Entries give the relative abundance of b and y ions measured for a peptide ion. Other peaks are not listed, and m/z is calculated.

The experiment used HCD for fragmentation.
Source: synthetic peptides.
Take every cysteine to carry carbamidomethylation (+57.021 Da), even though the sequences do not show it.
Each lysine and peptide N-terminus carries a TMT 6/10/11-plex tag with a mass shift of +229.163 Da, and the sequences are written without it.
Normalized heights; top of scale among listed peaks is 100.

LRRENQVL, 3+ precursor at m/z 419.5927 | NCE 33
132.102, 38.76 y1
231.170, 6.12 y2
250.181, 2.04 b2++
328.232, 18.37 b3++
392.753, 12.24 b4++
449.775, 100.00 b5++
513.804, 79.56 b6++
563.338, 16.32 b7++

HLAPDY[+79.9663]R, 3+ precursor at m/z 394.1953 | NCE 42
175.119, 15.00 y1
184.118, 12.00 b1++
315.618, 4.00 y4++
367.229, 100.00 b1
418.149, 58.01 y2
480.313, 8.00 b2
533.176, 17.00 y3
630.228, 11.00 y4

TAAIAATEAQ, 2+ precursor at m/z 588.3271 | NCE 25
147.076, 100.00 y1
218.114, 64.99 y2
347.156, 5.00 y3
448.204, 8.00 y4
473.292, 6.00 b3
586.376, 31.01 b4
657.413, 37.99 b5
728.450, 41.99 b6
829.498, 20.00 b7
958.541, 48.00 b8
1029.578, 56.98 b9

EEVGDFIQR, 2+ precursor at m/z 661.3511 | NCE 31
175.119, 30.00 y1
303.178, 4.00 y2
359.213, 16.00 b1
416.262, 1.00 y3
488.255, 20.00 b2
563.330, 91.99 y4
587.324, 10.00 b3
644.345, 4.00 b4
678.357, 2.00 y5
735.378, 9.00 y6
759.372, 100.00 b5
834.447, 16.00 y7
906.441, 36.01 b6
963.489, 16.00 y8
1019.525, 25.00 b7
1147.583, 16.00 b8